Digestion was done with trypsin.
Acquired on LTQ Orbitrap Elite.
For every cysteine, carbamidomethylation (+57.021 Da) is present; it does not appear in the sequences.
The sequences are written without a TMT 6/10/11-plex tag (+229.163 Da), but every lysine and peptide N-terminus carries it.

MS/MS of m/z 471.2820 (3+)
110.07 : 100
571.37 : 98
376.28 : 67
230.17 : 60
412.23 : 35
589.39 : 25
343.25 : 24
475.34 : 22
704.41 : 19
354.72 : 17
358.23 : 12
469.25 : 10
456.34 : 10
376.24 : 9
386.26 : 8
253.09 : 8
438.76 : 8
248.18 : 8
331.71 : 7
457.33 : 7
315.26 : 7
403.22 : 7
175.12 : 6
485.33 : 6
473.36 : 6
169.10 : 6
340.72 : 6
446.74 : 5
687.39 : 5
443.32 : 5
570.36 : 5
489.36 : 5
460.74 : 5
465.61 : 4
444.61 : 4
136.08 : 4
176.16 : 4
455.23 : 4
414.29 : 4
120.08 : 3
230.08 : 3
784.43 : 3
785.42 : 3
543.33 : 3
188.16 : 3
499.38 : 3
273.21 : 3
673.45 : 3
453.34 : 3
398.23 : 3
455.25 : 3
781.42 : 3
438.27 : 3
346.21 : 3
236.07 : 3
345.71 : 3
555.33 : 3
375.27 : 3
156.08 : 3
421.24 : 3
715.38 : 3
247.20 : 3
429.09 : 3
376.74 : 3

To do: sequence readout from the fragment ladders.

Precursor m/z = 471.2820, charge = 3+, neutral mass = 1410.824 Da.

The y-ion series, read from the C-terminus, with a start of 19.018 (water plus a proton):
y1 376.28: +357.26 = K(+229.16)
y2 475.34: +99.06 = V
y3 589.39: +114.05 = N
y4 704.41: +115.02 = D
Beyond the last y ion, up to the whole peptide (MH+): 707.42 = a gap of unknown composition

From the N-terminus, the b series, with one proton (1.007) as its origin:
b1 343.25: +342.24 = L/I with the terminal +229.16
b2 456.34: +113.09 = L/I
b3 571.37: +115.03 = D

The complement of y 704.41 lies 137.06 from b 571.37: H

The peptide that matches is LLDHDNVK, with a calculated mass of 1410.824 Da. The mass differences alone cannot distinguish L from I.

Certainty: firm
What each peak is:
* 110.07 = imm(H)
* 230.08 = int DN
* 230.17 = intact tag
* 253.09 = int DH
* 315.26 = a1
* 343.25 = b1
* 345.71 = b4-H2O++
* 354.72 = b4++
* 376.28 = y1
* 403.22 = b5-H2O++
* 412.23 = b5++
* 421.24 = y5++
* 456.34 = b2
* 457.33 = y2-H2O
* 460.74 = b6-NH3++
* 465.61 = p-NH3+++
* 469.25 = b6++
* 475.34 = y2
* 571.37 = b3
* 589.39 = y3
* 687.39 = y4-NH3
* 704.41 = y4